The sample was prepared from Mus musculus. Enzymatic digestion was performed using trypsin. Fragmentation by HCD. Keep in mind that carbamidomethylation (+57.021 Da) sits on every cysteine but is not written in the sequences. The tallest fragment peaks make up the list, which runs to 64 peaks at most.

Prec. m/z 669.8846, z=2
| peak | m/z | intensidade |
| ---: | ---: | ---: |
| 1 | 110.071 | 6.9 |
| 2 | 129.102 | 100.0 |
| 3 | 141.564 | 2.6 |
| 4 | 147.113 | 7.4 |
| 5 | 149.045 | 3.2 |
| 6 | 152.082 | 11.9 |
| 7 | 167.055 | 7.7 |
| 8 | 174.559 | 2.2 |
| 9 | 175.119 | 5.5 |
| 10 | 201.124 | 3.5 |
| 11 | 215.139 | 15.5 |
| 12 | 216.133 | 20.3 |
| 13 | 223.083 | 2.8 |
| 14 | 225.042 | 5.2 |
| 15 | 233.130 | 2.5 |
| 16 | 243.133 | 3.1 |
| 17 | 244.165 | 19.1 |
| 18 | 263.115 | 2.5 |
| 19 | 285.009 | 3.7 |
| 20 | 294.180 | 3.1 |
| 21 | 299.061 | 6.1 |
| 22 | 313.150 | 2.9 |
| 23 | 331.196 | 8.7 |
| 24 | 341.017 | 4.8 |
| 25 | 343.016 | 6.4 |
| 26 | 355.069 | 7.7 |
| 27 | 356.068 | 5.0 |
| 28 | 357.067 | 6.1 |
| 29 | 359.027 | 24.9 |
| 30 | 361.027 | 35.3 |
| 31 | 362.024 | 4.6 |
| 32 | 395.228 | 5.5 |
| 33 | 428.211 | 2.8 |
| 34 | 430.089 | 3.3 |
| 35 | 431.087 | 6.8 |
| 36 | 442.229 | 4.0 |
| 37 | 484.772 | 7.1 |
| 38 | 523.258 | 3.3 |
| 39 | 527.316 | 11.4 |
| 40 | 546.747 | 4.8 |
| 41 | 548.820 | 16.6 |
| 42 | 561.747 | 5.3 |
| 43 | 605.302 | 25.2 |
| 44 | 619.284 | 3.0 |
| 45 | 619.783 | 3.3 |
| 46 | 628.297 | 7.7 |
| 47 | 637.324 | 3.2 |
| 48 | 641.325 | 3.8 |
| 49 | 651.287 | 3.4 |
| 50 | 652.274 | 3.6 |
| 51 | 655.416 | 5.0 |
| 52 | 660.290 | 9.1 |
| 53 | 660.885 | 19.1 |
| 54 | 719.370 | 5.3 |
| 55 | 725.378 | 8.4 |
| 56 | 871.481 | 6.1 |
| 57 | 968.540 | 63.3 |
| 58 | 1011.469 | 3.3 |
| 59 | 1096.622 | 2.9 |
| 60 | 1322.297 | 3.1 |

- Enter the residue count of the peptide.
  12 residues long.

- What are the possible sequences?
  - EIKPSEKPVSPK (confidence 99%)

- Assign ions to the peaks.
  m/z 147.113: y1
m/z 244.165: y2
m/z 331.196: y3
m/z 527.316: y5
m/z 655.416: y6
m/z 871.481: y8
m/z 968.540: y9
m/z 484.772: y9 2+
m/z 1096.622: y10
m/z 548.820: y10 2+
m/z 243.133: b2
m/z 129.102: y1-H2O
m/z 215.139: a2
m/z 660.885: precursor-H2O 2+
m/z 442.229: internal KPSE

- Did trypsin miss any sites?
  Missed sites: 0.

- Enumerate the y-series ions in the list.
  y1, y2, y3, y5, y6, y8, y9 and y10.